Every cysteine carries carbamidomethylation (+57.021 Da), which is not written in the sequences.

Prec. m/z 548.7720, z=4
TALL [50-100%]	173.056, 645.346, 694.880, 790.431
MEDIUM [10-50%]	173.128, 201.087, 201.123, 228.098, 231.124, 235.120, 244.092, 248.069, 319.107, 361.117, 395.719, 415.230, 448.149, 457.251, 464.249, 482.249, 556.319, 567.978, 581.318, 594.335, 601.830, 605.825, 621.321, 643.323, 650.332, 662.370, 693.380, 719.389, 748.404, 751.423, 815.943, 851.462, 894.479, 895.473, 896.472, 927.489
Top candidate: DGASCAELVSFKHPHVANPR
Confidence in the match: confident
Modifications: only the fixed ones
Error: -0.2 ppm
Intensity explained: 72%
From protein: PCI domain-containing protein 2 (Pcid2, Q8BFV2)
Residues: 21-40
Neutral mass: 2191.059 Da
Ion assignments: 173.056 (b(2)) | 201.087 (internal-AE) | 235.120 (internal-HP) | 244.092 (b(3)) | 248.069 (internal-SC) | 319.107 (internal-ASC) | 361.117 (internal-CAE) | 395.719 (y(7)++) | 448.149 (internal-SCAE) | 457.251 (y(4)) | 464.249 (y(8)++) | 556.319 (y(5)) | 567.978 (y(15)+++) | 601.830 (y(10)++) | 621.321 (y(16)+++) | 645.346 (y(11)++) | 650.332 (y(17)+++) | 693.380 (y(6)) | 694.880 (y(12)++) | 751.423 (y(13)++) | 790.431 (y(7)) | 815.943 (y(14)++) | 851.462 (y(15)++) | 927.489 (y(8))

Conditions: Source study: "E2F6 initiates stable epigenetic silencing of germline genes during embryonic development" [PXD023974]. The biological source of the sample is Mus musculus. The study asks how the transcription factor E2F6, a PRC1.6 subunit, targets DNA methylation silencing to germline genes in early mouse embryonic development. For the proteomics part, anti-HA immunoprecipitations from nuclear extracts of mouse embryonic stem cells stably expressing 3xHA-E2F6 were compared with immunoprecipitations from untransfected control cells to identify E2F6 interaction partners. Experimental condition: strain: E14TG2a embryonic stem cells; material: nuclear extract; genotype: control (no tagged E2F6); treatment: anti-HA immunoprecipitation. Mass spectrometer: Q Exactive Plus.